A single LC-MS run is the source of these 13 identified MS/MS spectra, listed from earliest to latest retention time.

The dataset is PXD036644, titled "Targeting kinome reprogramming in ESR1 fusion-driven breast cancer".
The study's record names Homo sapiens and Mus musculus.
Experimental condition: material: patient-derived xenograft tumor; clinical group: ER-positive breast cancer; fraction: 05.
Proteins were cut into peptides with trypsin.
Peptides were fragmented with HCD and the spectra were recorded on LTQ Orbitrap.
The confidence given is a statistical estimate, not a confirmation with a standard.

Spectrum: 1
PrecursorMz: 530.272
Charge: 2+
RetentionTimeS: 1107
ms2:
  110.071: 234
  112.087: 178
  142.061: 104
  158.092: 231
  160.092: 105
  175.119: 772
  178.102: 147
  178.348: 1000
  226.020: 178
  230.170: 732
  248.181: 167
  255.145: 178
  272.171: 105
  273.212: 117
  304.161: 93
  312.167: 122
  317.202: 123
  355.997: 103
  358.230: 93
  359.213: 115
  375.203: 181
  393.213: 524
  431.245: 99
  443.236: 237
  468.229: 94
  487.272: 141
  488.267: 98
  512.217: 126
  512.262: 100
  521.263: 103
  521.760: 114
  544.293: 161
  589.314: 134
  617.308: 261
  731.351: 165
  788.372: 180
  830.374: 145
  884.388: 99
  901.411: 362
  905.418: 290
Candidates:
1. (tmt)-SNGENGPR [near certain]
Explained peaks: 112.087 [imm(R-NH3)]; 158.092 [y1-NH3]; 175.119 [y1]; 230.170 [tag ion]; 255.145 [y2-NH3]; 272.171 [y2]; 312.167 [y3-NH3]; 317.202 [b1]; 431.245 [b2]; 443.236 [y4]; 488.267 [b3]; 521.263 [prec-H2O++]; 521.760 [prec-NH3++]; 589.314 [a4]; 617.308 [b4]; 731.351 [b5]; 788.372 [b6]

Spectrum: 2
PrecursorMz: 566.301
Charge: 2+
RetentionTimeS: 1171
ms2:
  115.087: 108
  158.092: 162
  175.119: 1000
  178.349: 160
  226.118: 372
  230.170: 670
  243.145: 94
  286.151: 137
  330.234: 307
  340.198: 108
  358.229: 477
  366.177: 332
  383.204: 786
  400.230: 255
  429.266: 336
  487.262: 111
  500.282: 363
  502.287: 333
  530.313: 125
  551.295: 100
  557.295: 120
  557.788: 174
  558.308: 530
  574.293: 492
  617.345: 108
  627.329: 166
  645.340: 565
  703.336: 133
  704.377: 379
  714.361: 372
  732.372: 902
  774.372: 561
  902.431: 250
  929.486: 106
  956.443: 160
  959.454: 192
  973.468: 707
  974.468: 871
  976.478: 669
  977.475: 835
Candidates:
1. (tmt)-QAESSPQR [near certain]
Explained peaks: 158.092 [y1-NH3]; 175.119 [y1]; 226.118 [PQ internal]; 230.170 [tag ion]; 286.151 [y2-NH3]; 330.234 [a1]; 358.229 [b1]; 383.204 [y3-NH3]; 400.230 [y3]; 429.266 [b2]; 487.262 [y4]; 530.313 [a3]; 557.295 [prec-H2O++]; 557.788 [prec-NH3++]; 558.308 [b3]; 574.293 [y5]; 617.345 [a4]; 627.329 [b4-H2O]; 645.340 [b4]; 703.336 [y6]; 704.377 [a5]; 714.361 [b5-H2O]; 732.372 [b5]; 774.372 [y7]

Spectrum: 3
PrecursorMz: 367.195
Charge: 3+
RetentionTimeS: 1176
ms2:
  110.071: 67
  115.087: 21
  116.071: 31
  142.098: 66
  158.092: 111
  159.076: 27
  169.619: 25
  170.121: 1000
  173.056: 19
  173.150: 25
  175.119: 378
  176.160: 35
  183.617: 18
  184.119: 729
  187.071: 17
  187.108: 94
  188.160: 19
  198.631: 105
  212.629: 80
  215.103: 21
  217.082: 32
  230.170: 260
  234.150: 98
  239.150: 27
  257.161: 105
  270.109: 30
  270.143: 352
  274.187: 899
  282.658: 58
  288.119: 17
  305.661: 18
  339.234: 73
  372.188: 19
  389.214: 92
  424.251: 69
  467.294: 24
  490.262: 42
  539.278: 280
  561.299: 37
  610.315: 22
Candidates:
1. (tmt)-HGDATDVR [near certain]
Explained peaks: 110.071 [imm(H)]; 158.092 [y1-NH3]; 159.076 [DA-CO internal]; 173.056 [GD internal]; 175.119 [y1]; 184.119 [b1++]; 187.071 [DA internal]; 187.108 [DV-CO internal]; 212.629 [b2++]; 215.103 [DV internal]; 217.082 [TD internal]; 230.170 [tag ion]; 257.161 [y2-NH3]; 270.109 [DAT-H2O internal]; 270.143 [b3++]; 274.187 [y2]; 288.119 [DAT internal]; 305.661 [b4++]; 339.234 [a1]; 372.188 [y3-NH3]; 389.214 [y3]; 424.251 [b2]; 490.262 [y4]; 539.278 [b3]; 561.299 [y5]; 610.315 [b4]

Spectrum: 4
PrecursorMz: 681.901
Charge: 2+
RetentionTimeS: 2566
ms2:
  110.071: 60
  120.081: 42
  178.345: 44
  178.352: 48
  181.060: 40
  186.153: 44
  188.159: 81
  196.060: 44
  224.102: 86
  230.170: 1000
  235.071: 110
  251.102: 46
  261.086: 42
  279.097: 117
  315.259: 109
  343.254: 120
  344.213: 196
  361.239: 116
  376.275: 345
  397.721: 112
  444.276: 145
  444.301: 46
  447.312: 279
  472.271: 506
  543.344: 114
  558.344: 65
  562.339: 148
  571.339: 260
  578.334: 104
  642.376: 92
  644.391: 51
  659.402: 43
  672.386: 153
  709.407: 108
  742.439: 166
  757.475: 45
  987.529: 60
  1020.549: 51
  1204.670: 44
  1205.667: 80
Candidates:
1. (tmt)-LTNNISDK(tmt) [near certain]
Explained peaks: 230.170 [tag ion]; 315.259 [a1]; 343.254 [b1]; 376.275 [y1]; 444.301 [b2]; 558.344 [b3]; 578.334 [y3]; 644.391 [a4]; 672.386 [b4]; 987.529 [b7]; 1020.549 [y7]

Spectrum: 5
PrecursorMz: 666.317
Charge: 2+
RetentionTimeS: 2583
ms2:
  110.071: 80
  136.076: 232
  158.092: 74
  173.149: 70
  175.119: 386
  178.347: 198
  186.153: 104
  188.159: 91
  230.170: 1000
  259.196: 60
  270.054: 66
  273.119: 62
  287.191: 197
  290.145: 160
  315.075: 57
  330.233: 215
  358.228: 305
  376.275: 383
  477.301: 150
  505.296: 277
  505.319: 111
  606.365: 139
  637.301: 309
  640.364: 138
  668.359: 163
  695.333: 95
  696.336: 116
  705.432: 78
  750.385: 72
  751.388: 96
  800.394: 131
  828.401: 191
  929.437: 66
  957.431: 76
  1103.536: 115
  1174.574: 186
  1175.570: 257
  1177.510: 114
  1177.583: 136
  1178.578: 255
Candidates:
1. (tmt)-YEDIYEDR [near certain]
Explained peaks: 136.076 [imm(Y)]; 158.092 [y1-NH3]; 175.119 [y1]; 230.170 [tag ion]; 273.119 [y2-NH3]; 290.145 [y2]; 637.301 [b3]; 695.333 [y5]; 750.385 [b4]

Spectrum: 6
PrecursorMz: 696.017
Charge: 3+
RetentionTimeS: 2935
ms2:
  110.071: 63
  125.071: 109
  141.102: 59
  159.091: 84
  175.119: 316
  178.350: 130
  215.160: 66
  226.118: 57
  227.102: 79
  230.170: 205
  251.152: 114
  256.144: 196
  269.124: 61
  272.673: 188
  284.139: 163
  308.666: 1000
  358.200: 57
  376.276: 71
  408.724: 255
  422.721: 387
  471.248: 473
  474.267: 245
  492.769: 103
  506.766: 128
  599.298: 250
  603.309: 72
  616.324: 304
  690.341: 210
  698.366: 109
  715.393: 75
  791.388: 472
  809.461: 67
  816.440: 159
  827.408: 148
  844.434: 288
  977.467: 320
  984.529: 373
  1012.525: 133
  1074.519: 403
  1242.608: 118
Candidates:
1. (tmt)-RDDVEPAPWTSEGIER [near certain]
Explained peaks: 159.091 [imm(W)]; 175.119 [y1]; 227.102 [EP internal]; 230.170 [tag ion]; 251.152 [b2++]; 256.144 [PW-CO internal]; 284.139 [PW internal]; 308.666 [b3++]; 358.200 [b4++]; 422.721 [b5++]; 471.248 [b6++]; 474.267 [y4]; 506.766 [b7++]; 599.298 [b3-NH3]; 603.309 [y5]; 616.324 [b3]; 690.341 [y6]; 698.366 [b4-NH3]; 715.393 [b4]; 791.388 [y7]; 816.440 [a5]; 827.408 [b5-NH3]; 844.434 [b5]; 977.467 [y8]; 984.529 [a7]; 1012.525 [b7]; 1074.519 [y9]; 1242.608 [y11]

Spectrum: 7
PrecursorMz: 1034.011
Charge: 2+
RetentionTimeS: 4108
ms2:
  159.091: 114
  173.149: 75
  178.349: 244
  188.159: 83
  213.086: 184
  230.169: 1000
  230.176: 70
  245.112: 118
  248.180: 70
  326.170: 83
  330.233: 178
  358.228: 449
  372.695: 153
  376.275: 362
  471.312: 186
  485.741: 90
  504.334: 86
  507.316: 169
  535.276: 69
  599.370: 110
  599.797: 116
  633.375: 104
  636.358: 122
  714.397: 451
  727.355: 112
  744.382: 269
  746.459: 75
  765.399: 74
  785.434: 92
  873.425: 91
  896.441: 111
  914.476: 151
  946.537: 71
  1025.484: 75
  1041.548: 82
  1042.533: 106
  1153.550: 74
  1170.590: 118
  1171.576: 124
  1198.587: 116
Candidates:
1. (tmt)-QLQDAEQEMEEMK(tmt) [near certain]
Explained peaks: 230.169 [tag ion]; 330.233 [a1]; 358.228 [b1]; 376.275 [y1]; 471.312 [b2]; 507.316 [y2]; 599.370 [b3]; 636.358 [y3]; 714.397 [b4]; 765.399 [y4]; 785.434 [b5]; 896.441 [y5]; 914.476 [b6]; 1025.484 [y6]; 1042.533 [b7]; 1153.550 [y7]; 1171.576 [b8]

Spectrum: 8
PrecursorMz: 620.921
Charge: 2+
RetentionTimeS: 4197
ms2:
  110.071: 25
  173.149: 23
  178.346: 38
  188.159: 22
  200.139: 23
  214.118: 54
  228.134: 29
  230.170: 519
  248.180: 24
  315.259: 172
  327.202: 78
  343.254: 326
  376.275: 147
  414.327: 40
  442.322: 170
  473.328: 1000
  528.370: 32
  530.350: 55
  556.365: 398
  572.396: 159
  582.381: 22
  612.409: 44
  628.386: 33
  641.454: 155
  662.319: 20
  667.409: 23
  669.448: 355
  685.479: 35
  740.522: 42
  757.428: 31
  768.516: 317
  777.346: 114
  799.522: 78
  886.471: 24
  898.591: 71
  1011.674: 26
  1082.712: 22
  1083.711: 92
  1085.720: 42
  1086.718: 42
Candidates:
1. (tmt)-LVNIVPK(tmt) [near certain]
Explained peaks: 200.139 [NI-CO internal]; 214.118 [VN internal]; 228.134 [NI internal]; 230.170 [tag ion]; 315.259 [a1]; 327.202 [VNI internal]; 343.254 [b1]; 376.275 [y1]; 414.327 [a2]; 442.322 [b2]; 473.328 [y2]; 528.370 [a3]; 556.365 [b3]; 572.396 [y3]; 612.409 [prec-NH3++]; 641.454 [a4]; 669.448 [b4]; 685.479 [y4]; 740.522 [a5]; 768.516 [b5]; 799.522 [y5]; 898.591 [y6]

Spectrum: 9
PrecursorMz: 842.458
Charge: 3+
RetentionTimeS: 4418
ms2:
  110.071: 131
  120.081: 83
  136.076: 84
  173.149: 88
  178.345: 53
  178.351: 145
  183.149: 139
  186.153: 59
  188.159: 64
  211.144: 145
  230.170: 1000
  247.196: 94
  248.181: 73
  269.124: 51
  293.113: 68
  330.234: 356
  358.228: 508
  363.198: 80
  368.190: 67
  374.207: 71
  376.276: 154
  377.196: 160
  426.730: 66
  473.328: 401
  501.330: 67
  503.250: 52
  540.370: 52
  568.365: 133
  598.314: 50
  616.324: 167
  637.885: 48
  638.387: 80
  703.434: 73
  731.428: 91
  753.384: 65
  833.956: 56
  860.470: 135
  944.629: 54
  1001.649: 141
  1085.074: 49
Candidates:
1. (tmt)-QPLYEFEDC(cam)LGGGK(tmt)PK(tmt) [near certain]
Explained peaks: 120.081 [imm(F)]; 136.076 [imm(Y)]; 183.149 [PL-CO internal]; 211.144 [PL internal]; 230.170 [tag ion]; 293.113 [YE internal]; 330.234 [a1]; 358.228 [b1]; 374.207 [PLY internal]; 376.276 [y1]; 473.328 [y2]; 501.330 [y6++]; 503.250 [PLYE internal]; 540.370 [a3]; 568.365 [b3]; 637.885 [y8++]; 703.434 [a4]; 731.428 [b4]; 860.470 [b5]; 944.629 [y5]; 1001.649 [y6]

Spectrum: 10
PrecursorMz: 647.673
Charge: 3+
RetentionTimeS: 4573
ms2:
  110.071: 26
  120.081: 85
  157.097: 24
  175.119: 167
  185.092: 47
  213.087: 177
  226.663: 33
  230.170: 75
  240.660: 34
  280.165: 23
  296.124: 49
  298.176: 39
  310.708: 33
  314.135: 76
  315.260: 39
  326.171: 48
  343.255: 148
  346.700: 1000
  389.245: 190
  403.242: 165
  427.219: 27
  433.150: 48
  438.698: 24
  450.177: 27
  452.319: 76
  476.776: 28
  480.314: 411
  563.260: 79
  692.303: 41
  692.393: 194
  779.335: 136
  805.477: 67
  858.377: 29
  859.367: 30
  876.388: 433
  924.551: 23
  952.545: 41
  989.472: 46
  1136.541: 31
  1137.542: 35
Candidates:
1. (tmt)-LHPDIFLPSEIC(cam)DR [near certain]
Explained peaks: 110.071 [imm(H)]; 120.081 [imm(F)]; 157.097 [PS-CO internal]; 175.119 [y1]; 185.092 [PS internal]; 213.087 [PD internal]; 230.170 [tag ion]; 240.660 [b2++]; 280.165 [LPS-H2O internal]; 296.124 [PSE-H2O internal]; 298.176 [LPS internal]; 314.135 [PSE internal]; 315.260 [a1]; 326.171 [PDI internal]; 343.255 [b1]; 346.700 [b4++]; 403.242 [b5++]; 427.219 [LPSE internal]; 433.150 [y3-NH3]; 438.698 [y7++]; 450.177 [y3]; 452.319 [a2]; 476.776 [b6++]; 480.314 [b2]; 563.260 [y4]; 692.303 [y5]; 692.393 [b4]; 779.335 [y6]; 805.477 [b5]; 858.377 [y7-H2O]; 859.367 [y7-NH3]; 876.388 [y7]; 924.551 [a6]; 952.545 [b6]; 989.472 [y8]; 1136.541 [y9]; 1137.542 [y9 isotope]

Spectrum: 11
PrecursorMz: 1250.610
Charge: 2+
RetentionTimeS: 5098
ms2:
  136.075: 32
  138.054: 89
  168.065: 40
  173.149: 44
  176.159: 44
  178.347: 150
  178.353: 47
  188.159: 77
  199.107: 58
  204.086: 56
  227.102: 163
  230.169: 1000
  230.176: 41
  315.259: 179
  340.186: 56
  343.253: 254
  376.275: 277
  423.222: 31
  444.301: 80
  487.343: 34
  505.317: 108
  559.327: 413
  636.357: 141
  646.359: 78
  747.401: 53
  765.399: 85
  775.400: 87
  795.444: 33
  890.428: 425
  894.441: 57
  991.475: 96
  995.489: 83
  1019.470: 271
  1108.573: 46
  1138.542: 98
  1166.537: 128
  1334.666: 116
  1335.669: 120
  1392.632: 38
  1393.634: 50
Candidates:
1. (tmt)-LTDSEDEFPEITEEMEK(tmt) [near certain]
Explained peaks: 199.107 [PE-CO internal]; 227.102 [PE internal]; 230.169 [tag ion]; 315.259 [a1]; 340.186 [PEI internal]; 343.253 [b1]; 376.275 [y1]; 444.301 [b2]; 505.317 [y2]; 559.327 [b3]; 636.357 [y3]; 646.359 [b4]; 765.399 [y4]; 775.400 [b5]; 890.428 [b6]; 894.441 [y5]; 991.475 [a7]; 995.489 [y6]; 1019.470 [b7]; 1108.573 [y7]; 1138.542 [a8]; 1166.537 [b8]; 1334.666 [y9]; 1335.669 [y9 isotope]; 1392.632 [b10]; 1393.634 [b10 isotope]

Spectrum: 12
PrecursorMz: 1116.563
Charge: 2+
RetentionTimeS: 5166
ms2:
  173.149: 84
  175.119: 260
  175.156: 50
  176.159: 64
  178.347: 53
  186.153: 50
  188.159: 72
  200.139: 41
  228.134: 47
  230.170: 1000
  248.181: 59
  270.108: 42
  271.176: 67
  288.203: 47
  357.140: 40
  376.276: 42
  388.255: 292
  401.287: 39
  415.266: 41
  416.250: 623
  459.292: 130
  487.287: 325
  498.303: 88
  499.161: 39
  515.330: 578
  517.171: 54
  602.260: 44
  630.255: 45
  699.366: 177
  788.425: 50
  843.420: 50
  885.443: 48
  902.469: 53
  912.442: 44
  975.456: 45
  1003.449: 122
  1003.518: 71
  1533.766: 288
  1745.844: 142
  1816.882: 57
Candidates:
1. (tmt)-WAPDGSC(cam)ILTNSADNILR [near certain]
Explained peaks: 175.119 [y1]; 200.139 [NI-CO internal]; 228.134 [NI internal]; 230.170 [tag ion]; 270.108 [PDG internal]; 271.176 [y2-NH3]; 288.203 [y2]; 357.140 [PDGS internal]; 388.255 [a1]; 401.287 [y3]; 416.250 [b1]; 459.292 [a2]; 487.287 [b2]; 498.303 [y4-NH3]; 515.330 [y4]; 517.171 [PDGSC(cam) internal]; 630.255 [PDGSC(cam)I internal]; 699.366 [b4]; 788.425 [y7]; 843.420 [b6]; 885.443 [y8-NH3]; 902.469 [y8]; 975.456 [a7]; 1003.449 [b7]; 1003.518 [y9]; 1533.766 [y14]; 1745.844 [y16]; 1816.882 [y17]

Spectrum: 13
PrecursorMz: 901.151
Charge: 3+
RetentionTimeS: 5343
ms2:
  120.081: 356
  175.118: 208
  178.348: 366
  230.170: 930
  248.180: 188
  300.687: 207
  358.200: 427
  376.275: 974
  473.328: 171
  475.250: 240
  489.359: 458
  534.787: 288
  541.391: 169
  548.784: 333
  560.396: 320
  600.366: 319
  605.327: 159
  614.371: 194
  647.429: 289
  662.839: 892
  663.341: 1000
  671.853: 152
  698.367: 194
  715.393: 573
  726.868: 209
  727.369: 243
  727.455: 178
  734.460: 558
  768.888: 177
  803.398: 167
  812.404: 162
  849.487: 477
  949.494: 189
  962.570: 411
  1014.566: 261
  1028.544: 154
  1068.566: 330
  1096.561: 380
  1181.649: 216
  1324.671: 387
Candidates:
1. (tmt)-RVDDFSFIDQTSVLDSSALK(tmt) [near certain]
Explained peaks: 120.081 [imm(F)]; 230.170 [tag ion]; 300.687 [b3++]; 358.200 [b4++]; 376.275 [y1]; 475.250 [b6++]; 489.359 [y2]; 548.784 [b7++]; 560.396 [y3]; 600.366 [b3]; 605.327 [b8++]; 647.429 [y4]; 662.839 [b9++]; 663.341 [b9++ isotope]; 698.367 [b4-NH3]; 715.393 [b4]; 726.868 [b10++]; 727.369 [b10++ isotope]; 734.460 [y5]; 849.487 [y6]; 949.494 [b6]; 962.570 [y7]; 1068.566 [a7]; 1096.561 [b7]; 1324.671 [b9]